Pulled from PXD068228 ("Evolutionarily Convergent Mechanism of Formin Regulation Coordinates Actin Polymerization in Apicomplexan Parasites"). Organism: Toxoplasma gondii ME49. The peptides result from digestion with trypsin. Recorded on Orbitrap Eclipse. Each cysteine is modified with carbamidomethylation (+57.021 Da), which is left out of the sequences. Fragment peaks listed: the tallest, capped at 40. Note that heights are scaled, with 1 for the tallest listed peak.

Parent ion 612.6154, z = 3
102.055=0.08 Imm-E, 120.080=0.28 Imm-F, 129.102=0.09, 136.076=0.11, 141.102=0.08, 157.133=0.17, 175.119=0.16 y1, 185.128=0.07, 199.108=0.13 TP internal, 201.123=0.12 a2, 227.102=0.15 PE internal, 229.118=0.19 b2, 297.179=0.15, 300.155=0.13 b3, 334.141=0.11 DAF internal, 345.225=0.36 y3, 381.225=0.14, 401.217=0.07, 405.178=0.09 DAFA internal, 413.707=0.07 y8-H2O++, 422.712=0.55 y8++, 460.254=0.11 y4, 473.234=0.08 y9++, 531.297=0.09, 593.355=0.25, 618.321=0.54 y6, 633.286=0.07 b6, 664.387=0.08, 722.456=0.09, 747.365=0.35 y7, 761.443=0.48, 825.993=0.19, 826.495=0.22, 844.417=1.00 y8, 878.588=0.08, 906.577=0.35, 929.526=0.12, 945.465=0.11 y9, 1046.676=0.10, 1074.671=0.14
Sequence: IDAFADEETPESADGIR
Confidence: confident, 99%
Molecular formula: C77H118N20O32 | Calculated mass: 1834.8221 Da | Bond coverage: 10 of 16 | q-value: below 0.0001 | Organism: Toxoplasma gondii | Residues the ladder does not order: I1-D2, F4-D6, S12-A13, G15-I16
Further peaks fit a co-eluting peptide: AILLRPLEPAPAPHLAR, 3+, precursor 612.37. Ions: 185.13 is b2, 593.36 is y5, 664.39 is y6, 761.44 is y7, 906.58 is b8, 929.53 is y9, 1074.67 is b10